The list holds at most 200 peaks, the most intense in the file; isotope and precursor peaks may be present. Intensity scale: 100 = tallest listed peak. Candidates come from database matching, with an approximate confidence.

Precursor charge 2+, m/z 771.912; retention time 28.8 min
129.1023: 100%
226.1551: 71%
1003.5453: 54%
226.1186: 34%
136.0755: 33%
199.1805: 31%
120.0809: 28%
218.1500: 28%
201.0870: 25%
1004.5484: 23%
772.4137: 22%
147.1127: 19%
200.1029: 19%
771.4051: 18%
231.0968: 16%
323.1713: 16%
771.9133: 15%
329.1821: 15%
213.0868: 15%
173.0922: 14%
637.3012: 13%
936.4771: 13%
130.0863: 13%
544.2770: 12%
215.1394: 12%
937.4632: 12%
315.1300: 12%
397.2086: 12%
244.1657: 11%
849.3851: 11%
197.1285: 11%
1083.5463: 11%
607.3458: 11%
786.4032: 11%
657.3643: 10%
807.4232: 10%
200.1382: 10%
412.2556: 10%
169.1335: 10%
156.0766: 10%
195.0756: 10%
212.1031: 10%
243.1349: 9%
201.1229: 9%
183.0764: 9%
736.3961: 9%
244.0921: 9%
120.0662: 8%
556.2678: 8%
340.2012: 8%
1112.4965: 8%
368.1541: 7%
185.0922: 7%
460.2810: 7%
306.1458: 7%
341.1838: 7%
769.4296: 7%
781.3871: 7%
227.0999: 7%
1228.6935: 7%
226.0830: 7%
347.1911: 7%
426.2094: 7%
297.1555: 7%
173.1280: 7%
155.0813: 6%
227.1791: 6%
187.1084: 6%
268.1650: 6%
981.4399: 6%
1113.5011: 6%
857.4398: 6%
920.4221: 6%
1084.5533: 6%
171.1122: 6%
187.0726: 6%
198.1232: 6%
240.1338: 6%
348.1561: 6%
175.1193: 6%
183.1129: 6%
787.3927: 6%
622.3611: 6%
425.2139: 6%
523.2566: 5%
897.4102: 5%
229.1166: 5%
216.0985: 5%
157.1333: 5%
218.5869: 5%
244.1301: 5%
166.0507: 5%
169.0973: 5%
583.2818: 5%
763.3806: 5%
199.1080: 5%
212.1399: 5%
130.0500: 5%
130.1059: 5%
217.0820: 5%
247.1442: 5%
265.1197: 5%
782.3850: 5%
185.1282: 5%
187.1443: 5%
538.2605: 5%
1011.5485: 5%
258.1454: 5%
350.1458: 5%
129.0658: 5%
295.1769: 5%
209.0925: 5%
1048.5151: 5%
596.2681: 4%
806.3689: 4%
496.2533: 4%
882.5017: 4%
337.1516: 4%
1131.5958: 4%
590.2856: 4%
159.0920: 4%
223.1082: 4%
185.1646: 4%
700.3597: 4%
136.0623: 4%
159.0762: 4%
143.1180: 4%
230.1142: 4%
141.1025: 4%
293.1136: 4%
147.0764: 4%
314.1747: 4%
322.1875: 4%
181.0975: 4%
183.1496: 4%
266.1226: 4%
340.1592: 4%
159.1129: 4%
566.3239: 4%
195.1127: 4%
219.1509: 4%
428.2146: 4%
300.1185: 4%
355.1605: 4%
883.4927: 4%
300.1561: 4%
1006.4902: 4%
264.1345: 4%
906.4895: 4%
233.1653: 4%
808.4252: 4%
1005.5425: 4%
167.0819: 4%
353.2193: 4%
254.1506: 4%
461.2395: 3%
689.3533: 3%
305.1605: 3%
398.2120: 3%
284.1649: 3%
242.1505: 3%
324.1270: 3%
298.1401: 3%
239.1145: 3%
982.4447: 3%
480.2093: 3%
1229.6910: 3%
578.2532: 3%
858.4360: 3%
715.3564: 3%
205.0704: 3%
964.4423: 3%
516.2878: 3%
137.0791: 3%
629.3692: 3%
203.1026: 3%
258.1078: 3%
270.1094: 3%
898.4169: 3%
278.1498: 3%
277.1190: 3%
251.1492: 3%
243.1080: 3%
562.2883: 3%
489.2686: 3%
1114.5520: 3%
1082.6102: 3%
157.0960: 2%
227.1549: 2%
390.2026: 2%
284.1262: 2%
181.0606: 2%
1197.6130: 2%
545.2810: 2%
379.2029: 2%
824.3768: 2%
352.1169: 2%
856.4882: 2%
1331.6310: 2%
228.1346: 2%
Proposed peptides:
- AENPKPVAEFLEAK, confident, 99%
Modified residues: none
Monoisotopic mass: 1541.8090 Da
Backbone bonds with an ion: 11 of 13
Protein: 5-methyltetrahydropteroyltriglutamate--homocysteine S-methyltransferase (AA0117_g12034, A0A177D4N8)
Residues: 137-150
Termini: one end was not made by the enzyme
Stretches of unproven order: A1-E2, A8-E9
Identified fragments: imm(F) 120.0809; y1-H2O+ 129.1023; y1-NH3+ 130.0863; y1-H2O+ M+1 130.1059; y1+ 147.1127; a2+ 173.0922; b2-H2O+ 183.0764; y2-H2O+ 200.1382; b2+ 201.0870; y2-NH3+ 201.1229; y2+ 218.1500; y2+ M+1 219.1509; int PVA 268.1650; int VAE 300.1561; b3+ 315.1300; y3-H2O+ 329.1821; y3+ 347.1911; int AEF 348.1561; int EFL 390.2026; int PVAE 397.2086; int PVAE M+1 398.2120; y4+ 460.2810; int AEFL 461.2395; int PVAEF 544.2770; int PVAEF M+1 545.2810; y10++ 566.3239; y5+ 607.3458; int PVAEFL 657.3643; b7+ 736.3961; precursor++ 771.9133; precursor++ M+1 772.4137; y8+ 906.4895; b9+ 936.4771; y9+ 1003.5453; y9+ M+1 1004.5484; b10+ 1083.5463; b10+ M+1 1084.5533; y11+ 1228.6935; y11+ M+1 1229.6910

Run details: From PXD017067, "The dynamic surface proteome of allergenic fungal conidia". Sample conditions: organism: Alternaria alternata; material: resting conidia. Protease for the digest: trypsin. These spectra were measured on Q Exactive.